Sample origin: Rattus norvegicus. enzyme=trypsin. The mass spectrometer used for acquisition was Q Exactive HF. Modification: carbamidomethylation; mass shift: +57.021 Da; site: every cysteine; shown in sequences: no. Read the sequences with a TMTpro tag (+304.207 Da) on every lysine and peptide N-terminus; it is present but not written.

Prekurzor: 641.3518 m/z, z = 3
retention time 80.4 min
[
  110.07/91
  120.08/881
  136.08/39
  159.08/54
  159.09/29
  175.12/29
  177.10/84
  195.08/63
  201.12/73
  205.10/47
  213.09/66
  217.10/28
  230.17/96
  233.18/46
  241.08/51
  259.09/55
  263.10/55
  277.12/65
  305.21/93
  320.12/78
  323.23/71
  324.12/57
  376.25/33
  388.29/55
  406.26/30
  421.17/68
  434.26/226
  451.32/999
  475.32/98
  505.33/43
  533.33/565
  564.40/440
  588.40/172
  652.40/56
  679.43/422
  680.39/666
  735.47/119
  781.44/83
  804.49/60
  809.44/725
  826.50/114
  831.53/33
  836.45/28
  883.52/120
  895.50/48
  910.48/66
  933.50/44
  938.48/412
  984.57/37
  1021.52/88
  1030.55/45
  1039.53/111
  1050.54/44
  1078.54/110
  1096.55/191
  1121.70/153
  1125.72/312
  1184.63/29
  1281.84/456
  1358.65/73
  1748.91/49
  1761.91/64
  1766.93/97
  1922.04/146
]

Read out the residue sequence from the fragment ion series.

Neutral mass 1921.034 Da (precursor m/z 641.3518, 3+).

y ladder, starting at 19.018 for water plus a proton, read from the C-terminus:
y1 451.32: +432.30 = K(+304.21)
y2 564.40: +113.08 = L/I
y3 679.43: +115.03 = D
y4 826.50: +147.07 = F
y5 883.52: +57.02 = G
y6 984.57: +101.05 = T
Subtract the last y ion from the whole peptide (MH+): 937.47 = an unread stretch

For the b series, read from the N-terminus and start from a proton (1.007):
b1 434.26: +433.25 = E with the terminal +304.21
b2 533.33: +99.07 = V
b3 680.39: +147.06 = F
b4 809.44: +129.05 = E
b5 938.48: +129.04 = E
b6 1039.53: +101.05 = T
b7 1096.55: +57.02 = G
b9 1358.65: +262.10 = maybe D + F, or M + M; order not shown
(MH+ - H2O) less the final b ion: 545.38 = maybe K(+304.21) + L/I; order not shown

The spectrum matches EVFEETGFDIK, whose calculated mass is 1921.033 Da. Note that the steps do not separate L from I.

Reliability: very strong
Peak identities: 451.32 = y1; 564.40 = y2; 679.43 = y3; 826.50 = y4; 883.52 = y5; 984.57 = y6; 434.26 = b1; 533.33 = b2; 680.39 = b3; 809.44 = b4; 938.48 = b5; 1039.53 = b6; 1096.55 = b7; 1358.65 = b9; 1021.52 = b6-18; 1078.54 = b7-18; 406.26 = a1; 505.33 = a2; 652.40 = a3; 781.44 = a4; 910.48 = a5; 1922.04 = parent; 159.08 = internal TG; 177.10 = internal GF-28; 205.10 = internal GF; 241.08 = internal EE-18; 259.09 = internal EE; 263.10 = internal FD; 277.12 = internal FE; 320.12 = internal GFD; 421.17 = internal TGFD; 120.08 = immonium F; 305.21 = whole tag